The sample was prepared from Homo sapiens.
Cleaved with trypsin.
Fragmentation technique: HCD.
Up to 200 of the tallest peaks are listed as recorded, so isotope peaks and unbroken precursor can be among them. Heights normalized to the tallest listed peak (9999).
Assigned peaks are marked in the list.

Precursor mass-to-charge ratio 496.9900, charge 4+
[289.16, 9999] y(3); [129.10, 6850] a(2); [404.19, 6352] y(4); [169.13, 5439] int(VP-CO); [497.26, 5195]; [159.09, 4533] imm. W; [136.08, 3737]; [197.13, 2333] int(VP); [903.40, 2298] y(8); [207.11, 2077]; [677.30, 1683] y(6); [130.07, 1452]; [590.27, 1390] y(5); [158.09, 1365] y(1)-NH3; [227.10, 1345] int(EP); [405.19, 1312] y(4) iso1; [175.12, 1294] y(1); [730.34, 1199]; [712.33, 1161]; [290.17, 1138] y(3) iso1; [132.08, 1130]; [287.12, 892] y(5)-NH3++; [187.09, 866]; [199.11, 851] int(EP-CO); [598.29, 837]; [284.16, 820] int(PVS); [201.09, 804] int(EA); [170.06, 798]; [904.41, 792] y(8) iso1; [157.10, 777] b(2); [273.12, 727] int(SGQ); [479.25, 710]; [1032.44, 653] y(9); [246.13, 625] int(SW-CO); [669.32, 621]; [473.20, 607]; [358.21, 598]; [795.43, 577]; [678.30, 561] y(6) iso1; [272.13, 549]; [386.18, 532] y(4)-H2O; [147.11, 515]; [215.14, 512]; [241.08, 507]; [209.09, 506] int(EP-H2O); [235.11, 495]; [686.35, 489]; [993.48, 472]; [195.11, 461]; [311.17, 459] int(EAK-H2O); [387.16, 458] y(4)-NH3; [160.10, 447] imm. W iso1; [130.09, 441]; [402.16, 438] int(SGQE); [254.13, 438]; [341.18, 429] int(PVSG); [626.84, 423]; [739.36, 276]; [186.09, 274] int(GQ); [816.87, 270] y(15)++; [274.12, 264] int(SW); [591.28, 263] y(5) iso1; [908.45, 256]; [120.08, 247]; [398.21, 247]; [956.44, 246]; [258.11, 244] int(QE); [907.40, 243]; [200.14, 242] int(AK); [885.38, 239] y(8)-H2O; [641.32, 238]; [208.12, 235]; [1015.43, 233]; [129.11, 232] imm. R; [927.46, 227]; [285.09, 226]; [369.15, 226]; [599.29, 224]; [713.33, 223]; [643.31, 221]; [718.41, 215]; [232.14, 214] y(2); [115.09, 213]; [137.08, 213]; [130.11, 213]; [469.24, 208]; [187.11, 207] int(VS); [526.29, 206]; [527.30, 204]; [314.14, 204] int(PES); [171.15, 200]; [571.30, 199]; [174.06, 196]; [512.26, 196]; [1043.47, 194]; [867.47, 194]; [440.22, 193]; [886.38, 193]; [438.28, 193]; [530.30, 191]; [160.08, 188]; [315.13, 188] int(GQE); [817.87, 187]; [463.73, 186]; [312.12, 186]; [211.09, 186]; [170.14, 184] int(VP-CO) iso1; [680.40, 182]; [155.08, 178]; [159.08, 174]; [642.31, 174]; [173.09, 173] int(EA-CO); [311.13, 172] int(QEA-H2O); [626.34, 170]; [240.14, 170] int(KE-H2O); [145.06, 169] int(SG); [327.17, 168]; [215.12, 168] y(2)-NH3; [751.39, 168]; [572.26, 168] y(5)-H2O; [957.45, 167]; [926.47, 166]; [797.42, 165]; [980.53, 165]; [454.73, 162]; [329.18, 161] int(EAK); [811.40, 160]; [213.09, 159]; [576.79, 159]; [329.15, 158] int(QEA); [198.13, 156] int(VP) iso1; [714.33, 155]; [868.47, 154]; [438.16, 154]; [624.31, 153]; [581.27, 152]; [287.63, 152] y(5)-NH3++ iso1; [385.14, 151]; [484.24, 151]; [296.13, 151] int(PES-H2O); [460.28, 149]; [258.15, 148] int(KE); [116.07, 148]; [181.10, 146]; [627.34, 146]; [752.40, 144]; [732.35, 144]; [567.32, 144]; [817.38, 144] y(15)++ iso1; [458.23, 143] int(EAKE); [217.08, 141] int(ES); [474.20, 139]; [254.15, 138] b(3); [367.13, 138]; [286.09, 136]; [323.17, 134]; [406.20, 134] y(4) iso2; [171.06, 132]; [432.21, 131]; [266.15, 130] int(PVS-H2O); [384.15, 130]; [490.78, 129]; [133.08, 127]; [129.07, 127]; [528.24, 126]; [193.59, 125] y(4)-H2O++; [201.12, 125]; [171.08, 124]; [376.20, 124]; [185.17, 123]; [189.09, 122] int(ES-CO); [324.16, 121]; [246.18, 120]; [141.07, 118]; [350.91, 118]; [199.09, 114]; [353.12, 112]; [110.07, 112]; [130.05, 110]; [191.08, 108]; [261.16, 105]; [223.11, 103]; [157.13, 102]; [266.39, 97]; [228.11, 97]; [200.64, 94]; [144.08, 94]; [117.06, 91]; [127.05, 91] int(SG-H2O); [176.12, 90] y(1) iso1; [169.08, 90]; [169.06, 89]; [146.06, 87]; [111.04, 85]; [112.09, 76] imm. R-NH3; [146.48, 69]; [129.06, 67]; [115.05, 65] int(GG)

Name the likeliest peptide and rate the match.
GVPVSGQEAKEPESWDGGR
Conf.: very strong, 99%

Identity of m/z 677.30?
m/z: 677.30 | Ion: y(6) | Description: the last 6 residues (SWDGGR), charge 1+

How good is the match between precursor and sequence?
+1.1 ppm, based on a calculated m/z of 496.9894.

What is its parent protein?
Rho guanine nucleotide exchange factor 35 (ARHGEF35, A5YM69), residues 368 to 386; the same sequence is also encoded elsewhere (other genes: 1).